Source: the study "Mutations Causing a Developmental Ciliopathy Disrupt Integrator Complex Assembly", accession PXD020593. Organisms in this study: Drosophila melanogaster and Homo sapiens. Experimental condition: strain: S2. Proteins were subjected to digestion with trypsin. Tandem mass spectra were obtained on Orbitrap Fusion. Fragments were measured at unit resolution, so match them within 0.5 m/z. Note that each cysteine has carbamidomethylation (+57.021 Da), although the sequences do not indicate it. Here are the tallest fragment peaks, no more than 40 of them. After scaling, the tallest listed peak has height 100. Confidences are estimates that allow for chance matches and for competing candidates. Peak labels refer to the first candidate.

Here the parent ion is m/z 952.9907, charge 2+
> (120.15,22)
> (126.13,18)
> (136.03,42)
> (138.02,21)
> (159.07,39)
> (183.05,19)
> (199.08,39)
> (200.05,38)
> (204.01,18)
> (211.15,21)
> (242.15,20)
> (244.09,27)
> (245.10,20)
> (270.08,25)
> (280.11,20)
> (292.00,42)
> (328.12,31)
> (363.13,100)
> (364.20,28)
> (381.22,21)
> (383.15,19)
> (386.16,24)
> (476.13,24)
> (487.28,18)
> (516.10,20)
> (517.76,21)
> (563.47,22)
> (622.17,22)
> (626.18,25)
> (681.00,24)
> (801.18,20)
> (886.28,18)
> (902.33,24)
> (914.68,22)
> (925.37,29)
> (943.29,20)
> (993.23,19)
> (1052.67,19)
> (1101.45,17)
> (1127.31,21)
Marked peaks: {"292.00": "b2", "363.13": "b3", "476.13": "b4", "902.33": "b8", "1101.45": "b10", "159.07": "W immonium", "364.20": "b3 M+1"}
Best match: YQALPTEVAQWAQSSLI - 0.90
Mods: none
Chemical formula: C87H133N21O27
Calculated monoisotopic mass: 1903.9680 Da
Precursor error: -0.6 ppm
Explained intensity: 27%
Cleavages seen: 5 of 16
Measured neutral mass: 1903.967 Da
Order taken from the database: Y1-Q2, P5-V8, A9-Q10, W11-I17